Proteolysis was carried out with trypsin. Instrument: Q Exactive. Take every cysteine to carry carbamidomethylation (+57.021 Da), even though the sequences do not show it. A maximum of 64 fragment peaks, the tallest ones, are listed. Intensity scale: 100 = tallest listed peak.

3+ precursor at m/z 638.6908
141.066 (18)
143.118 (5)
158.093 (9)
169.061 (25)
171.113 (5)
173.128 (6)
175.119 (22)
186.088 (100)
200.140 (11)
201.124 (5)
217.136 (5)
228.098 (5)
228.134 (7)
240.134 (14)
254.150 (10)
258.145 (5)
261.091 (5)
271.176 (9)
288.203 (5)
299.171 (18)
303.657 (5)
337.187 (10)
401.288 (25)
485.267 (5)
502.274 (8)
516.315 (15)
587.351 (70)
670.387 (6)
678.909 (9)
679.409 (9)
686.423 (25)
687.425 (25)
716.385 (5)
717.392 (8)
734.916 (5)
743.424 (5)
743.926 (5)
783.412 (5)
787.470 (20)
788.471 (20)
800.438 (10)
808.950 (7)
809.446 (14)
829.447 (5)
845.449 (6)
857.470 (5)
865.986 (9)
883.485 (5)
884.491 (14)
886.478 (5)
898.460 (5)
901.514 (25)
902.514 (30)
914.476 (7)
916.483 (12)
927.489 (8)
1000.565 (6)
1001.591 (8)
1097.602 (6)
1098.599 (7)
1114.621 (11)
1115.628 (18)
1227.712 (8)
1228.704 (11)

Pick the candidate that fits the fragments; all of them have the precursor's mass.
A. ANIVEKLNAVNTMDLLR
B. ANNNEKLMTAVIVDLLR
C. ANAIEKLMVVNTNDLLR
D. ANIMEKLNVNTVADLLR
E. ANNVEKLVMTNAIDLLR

Answer: D
Tally of matched b and y ions: 6 for A, 6 for B, 6 for C, 14 for D and 5 for E.

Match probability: 99%
Fragment annotation: 143.118 = int. VA-28, 158.093 = a2, 169.061 = b2-17, 171.113 = int. VA, 173.128 = int. TV-28, 175.119 = y1, 186.088 = b2, 200.140 = int. NI-28, 201.124 = int. TV, 228.134 = int. NI, 240.134 = int. EK-18, 258.145 = int. EK, 261.091 = int. ME, 271.176 = a3, 288.203 = y2, 299.171 = b3, 401.288 = y3, 502.274 = int. IMEK, 516.315 = y4, 587.351 = y5, 686.423 = y6, 783.412 = b7-17, 787.470 = y7, 788.471 = y7 M+1, 800.438 = b7, 884.491 = y8-17, 886.478 = a8, 901.514 = y8, 914.476 = b8, 1097.602 = y10-17, 1098.599 = y10-17 M+1, 1114.621 = y10, 1227.712 = y11